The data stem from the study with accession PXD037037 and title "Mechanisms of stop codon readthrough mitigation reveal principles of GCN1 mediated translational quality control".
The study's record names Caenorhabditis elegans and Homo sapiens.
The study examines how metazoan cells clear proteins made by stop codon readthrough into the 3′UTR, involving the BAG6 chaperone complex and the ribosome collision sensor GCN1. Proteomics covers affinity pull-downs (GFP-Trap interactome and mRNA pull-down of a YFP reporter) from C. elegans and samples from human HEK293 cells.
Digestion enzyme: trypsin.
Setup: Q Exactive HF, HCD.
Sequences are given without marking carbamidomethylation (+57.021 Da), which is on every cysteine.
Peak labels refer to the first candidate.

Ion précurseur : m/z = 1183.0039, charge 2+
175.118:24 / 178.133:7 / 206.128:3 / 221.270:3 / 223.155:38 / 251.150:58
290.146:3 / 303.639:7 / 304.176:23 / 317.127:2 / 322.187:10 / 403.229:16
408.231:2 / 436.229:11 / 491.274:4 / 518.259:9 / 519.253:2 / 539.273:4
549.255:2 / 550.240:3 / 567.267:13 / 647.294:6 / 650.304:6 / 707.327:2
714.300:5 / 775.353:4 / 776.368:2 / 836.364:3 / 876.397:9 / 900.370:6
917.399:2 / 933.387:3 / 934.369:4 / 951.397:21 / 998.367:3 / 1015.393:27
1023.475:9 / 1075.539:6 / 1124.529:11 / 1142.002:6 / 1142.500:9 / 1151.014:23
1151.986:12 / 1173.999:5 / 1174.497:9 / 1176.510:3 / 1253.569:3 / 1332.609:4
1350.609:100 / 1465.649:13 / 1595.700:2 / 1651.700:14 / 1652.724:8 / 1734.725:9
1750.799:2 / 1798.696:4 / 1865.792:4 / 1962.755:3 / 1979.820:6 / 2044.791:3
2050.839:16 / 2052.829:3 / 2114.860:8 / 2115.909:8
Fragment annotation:
175.118  y1
290.146  y2
403.229  y3
518.259  y4
647.294  y5
775.353  y6
876.397  y7
1023.475  y8
1124.529  y9
1253.569  y10
1350.609  y11
1465.649  y12
1651.700  y14
2114.860  y18
251.150  b2
322.187  b3
436.229  b4
567.267  b5
714.300  b6
900.370  b8
1015.393  b9
1962.755  b17
1332.609  y11-H2O
1865.792  y16-CH4SO
1979.820  y17-CH4SO
304.176  b3-H2O
549.255  b5-H2O
550.240  b5-NH3
650.304  b6-CH4SO
707.327  b7-CH4SO
836.364  b8-CH4SO
951.397  b9-CH4SO
998.367  b9-NH3
223.155  a2
408.231  a4
539.273  a5
1173.999  p-H2O++
1174.497  p-NH3++
317.127  internal ANM
Ranking:
- HLANMM[+15.9949]GEDPETFTQEDIDR (confidence 0.99)
Elemental formula: C97H149N27O38S2 | Explained intensity: 77% | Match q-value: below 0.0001 | Protein: Small ribosomal subunit protein uS9m (MRPS9, P82933) | Position in protein: 87-106 | Protein's organism: Homo sapiens | Residues the ladder does not order: H1-L2, G7-E8